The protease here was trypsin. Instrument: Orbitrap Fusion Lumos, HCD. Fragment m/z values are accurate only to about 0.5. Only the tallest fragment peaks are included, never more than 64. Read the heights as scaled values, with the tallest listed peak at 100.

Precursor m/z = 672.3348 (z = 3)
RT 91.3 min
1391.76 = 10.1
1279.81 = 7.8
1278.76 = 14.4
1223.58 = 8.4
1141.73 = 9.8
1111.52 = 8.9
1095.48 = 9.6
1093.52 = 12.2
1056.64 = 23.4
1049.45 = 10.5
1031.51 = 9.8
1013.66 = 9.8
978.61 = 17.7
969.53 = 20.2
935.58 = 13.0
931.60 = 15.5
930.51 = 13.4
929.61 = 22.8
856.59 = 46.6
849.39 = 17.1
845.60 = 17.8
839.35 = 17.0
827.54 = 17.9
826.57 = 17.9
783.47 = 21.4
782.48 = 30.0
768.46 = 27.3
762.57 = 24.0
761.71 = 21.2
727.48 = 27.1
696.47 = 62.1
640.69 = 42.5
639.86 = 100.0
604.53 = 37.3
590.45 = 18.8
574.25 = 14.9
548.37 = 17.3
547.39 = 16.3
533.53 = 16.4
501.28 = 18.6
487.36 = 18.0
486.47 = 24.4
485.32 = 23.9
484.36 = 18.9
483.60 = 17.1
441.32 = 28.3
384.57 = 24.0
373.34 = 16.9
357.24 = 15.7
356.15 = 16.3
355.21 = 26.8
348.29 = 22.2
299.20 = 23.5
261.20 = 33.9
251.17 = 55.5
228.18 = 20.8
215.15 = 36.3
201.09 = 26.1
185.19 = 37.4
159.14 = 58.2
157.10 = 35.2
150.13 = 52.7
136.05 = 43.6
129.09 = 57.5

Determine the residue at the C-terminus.
Methionine, written M.

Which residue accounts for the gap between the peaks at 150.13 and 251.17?
The match is threonine (T): gap 101.04, residue mass 101.05.

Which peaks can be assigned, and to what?
| m/z | ion |
|---|---|
| 150.13 | y1 +M |
| 251.17 | y2 +T |
| 185.19 | b2 +AL |
| 441.32 | b8++ |
| 1093.52 | b10 +IV |
| 547.39 | b10++ |
| 604.53 | b11++ +N |
| 1278.76 | b12 +A |
| 639.86 | b12++ |
| 1391.76 | b13 +I |
| 696.47 | b13++ |
| 826.57 | b15++ +ME |
| 157.10 | a2 or b3++ |
| 1279.81 | b12 isotope |

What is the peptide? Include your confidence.
ALKDNHSDIVNAIMELTM
Assignment confidence: 0.99
Could also be: none

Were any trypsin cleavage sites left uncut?
Total missed: 1 (after K3).

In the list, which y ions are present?
y1 and y2.

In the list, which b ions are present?
b2, b8, b10, b11, b12, b13 and b15.